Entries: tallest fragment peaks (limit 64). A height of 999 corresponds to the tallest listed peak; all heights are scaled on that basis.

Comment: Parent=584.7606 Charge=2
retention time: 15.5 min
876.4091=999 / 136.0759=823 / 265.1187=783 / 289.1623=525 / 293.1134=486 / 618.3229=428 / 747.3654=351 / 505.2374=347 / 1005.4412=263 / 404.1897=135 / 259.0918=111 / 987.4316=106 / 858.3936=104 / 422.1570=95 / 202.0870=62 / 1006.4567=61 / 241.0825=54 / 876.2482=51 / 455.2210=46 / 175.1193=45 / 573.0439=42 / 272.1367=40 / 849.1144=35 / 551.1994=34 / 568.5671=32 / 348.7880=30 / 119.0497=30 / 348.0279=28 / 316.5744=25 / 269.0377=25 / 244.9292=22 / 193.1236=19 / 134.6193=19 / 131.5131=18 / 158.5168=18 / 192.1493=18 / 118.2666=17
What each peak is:
m/z 876.4091: y7
m/z 136.0759: imm(Y)
m/z 265.1187: a2
m/z 289.1623: y2
m/z 293.1134: b2
m/z 618.3229: y5
m/z 747.3654: y6
m/z 505.2374: y4
m/z 1005.4412: y8
m/z 404.1897: y3
m/z 259.0918: int. EE
m/z 987.4316: y8-H2O
m/z 858.3936: y7-H2O
m/z 422.1570: b3
m/z 241.0825: int. EE-H2O
m/z 175.1193: y1
m/z 272.1367: y2-NH3
m/z 551.1994: b4
Best hit: YEEELTDNR, confident
Mods: none; Share of listed intensity explained: 91%; Bonds covered: 8 of 8; Source protein: Voltage-dependent L-type calcium channel subunit beta-1 (CACNB1, Q02641); Species: Homo sapiens; Neutral mass: 1167.507 Da; Order not shown by the fragments: none

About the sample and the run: Organism: Homo sapiens. Fragmentation: HCD.